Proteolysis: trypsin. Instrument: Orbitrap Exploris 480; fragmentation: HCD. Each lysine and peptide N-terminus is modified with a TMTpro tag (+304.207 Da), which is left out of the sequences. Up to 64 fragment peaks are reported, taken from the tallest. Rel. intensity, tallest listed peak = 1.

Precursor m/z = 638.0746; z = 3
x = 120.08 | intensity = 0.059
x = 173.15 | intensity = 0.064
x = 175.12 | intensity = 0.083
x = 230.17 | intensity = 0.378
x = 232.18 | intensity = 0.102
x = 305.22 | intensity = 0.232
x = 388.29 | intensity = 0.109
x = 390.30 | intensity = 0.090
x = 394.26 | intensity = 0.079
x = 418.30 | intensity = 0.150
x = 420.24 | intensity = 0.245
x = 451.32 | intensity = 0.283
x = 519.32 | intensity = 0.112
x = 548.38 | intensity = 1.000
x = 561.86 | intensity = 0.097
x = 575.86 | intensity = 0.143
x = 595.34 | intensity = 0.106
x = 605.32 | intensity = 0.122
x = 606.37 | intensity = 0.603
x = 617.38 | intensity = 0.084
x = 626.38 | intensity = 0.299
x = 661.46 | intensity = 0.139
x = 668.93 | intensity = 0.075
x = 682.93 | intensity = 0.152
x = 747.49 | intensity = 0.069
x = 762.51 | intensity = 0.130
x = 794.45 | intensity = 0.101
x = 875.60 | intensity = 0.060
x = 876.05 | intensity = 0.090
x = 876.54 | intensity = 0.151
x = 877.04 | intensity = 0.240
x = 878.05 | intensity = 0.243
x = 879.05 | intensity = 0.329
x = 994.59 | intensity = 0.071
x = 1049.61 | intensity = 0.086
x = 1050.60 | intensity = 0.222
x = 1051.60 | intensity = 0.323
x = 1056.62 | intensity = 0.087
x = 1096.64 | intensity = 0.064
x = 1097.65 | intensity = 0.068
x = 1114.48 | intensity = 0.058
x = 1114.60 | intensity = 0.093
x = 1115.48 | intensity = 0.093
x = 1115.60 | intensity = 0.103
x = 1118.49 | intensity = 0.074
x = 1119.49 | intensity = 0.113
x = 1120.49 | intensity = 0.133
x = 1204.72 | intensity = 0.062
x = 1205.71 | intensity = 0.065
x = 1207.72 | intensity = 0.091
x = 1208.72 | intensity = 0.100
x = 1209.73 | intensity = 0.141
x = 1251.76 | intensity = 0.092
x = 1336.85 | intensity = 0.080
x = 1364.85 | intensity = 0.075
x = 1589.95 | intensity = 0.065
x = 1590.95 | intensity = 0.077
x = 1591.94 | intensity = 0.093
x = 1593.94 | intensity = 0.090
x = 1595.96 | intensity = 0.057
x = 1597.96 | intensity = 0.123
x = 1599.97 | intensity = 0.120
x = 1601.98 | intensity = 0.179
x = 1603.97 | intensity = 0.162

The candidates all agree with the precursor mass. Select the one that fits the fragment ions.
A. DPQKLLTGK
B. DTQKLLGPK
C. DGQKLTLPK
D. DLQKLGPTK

It is C, DGQKLTLPK.

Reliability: almost certain
Labelled peaks:
305.22	cleaved tag
420.24	b(1)
451.32	y(1)
519.32	b(4)++
548.38	y(2)
575.86	b(5)++
605.32	b(3)
617.38	b(6)-H2O++
626.38	b(6)++
661.46	y(3)
682.93	b(7)++
762.51	y(4)
875.60	y(5)
1251.76	b(6)
1336.85	a(7)
1364.85	b(7)